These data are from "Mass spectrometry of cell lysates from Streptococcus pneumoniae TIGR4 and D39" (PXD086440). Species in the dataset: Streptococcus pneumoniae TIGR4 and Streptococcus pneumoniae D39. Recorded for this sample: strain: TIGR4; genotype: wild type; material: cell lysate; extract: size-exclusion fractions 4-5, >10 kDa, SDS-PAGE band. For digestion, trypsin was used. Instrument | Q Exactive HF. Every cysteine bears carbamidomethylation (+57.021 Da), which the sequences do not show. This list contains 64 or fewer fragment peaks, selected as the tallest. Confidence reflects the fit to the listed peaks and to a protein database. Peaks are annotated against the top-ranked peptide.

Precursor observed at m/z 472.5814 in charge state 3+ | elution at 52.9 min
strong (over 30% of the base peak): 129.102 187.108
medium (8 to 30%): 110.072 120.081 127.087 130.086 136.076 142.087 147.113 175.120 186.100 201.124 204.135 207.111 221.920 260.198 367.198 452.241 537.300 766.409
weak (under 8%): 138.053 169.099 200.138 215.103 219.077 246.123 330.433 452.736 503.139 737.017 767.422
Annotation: y1 +K (147.113) | y2 +G (204.135) | y3 +Y (367.198) | y8 (766.409) | y9^2+ +H (452.241) | b2 +DV (215.103) | y1-H2O (129.102) | y1-NH3 (130.086) | a2 (187.108) | imm(H) (110.072) | imm(Y) (136.076)
Suggested sequence: DVGQLHGGIATYGK (0.90)
Formula: C62H98N18O20; Theoretical neutral mass: 1414.7205 Da; Error: +1.3 ppm; Explained intensity: 58%; Bond coverage: 6 of 13; Taxon: Streptococcus pneumoniae; Observed mass: 1414.722 Da; Residues the ladder does not order: D1-V2, G3-L5, G7-T11